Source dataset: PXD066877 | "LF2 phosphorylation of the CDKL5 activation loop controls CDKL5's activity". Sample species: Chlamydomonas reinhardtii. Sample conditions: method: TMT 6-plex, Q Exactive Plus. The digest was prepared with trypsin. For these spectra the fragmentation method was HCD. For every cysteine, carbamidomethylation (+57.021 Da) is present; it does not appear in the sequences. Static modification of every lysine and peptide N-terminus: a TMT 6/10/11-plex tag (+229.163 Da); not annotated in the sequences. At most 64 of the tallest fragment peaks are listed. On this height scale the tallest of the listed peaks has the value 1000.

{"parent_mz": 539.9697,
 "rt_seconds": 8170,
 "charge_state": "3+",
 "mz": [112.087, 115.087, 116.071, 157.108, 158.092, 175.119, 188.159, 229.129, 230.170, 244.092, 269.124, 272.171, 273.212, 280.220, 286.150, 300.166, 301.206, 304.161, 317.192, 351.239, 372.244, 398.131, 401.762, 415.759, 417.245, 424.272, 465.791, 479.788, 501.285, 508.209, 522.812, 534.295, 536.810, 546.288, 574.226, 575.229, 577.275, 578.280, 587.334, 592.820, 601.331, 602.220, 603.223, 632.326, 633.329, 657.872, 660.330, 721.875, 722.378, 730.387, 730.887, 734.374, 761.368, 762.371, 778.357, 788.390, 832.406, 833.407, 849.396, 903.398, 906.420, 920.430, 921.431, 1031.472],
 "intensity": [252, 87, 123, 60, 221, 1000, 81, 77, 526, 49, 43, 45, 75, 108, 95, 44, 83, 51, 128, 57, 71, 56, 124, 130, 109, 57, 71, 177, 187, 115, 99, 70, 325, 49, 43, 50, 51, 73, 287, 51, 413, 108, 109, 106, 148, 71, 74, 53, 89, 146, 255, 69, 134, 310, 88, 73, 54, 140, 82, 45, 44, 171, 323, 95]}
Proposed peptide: KNEQNELER
Certainty: 99%
Modified residues: only the fixed ones; Chemical formula: C62[13C]8H118N18[15N]2O23; Monoisotopic mass: 1616.8888 Da; Error: -0.9 ppm; Matched intensity: 45%; Bonds covered: 8 of 8; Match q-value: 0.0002; Source protein: Outer dynein arm-docking complex protein DC3 (ODA14, Q7Y0H2); Measured neutral mass: 1616.887 Da
Marked peaks:
175.12  y1
230.17  tag ion
601.33  b6 2+
536.81  b5 2+
112.09  imm(R-NH3)
158.09  y1-NH3
479.79  b4 2+
415.76  b3 2+
417.25  y3
1031.47  y8
286.15  y2-H2O
660.33  y5
788.39  y6
657.87  b7 2+
534.30  p-NH3 3+
157.11  y1-H2O
351.24  b2 2+
304.16  y2
592.82  b6-NH3 2+
546.29  y4
Apparently also in the isolation window: AAEMEAAR, charge 2, m/z 539.28; its peaks: y3 317.19, b2 372.24, b3 501.29, y5 577.28, b4 632.33, b5 761.37, b6 832.41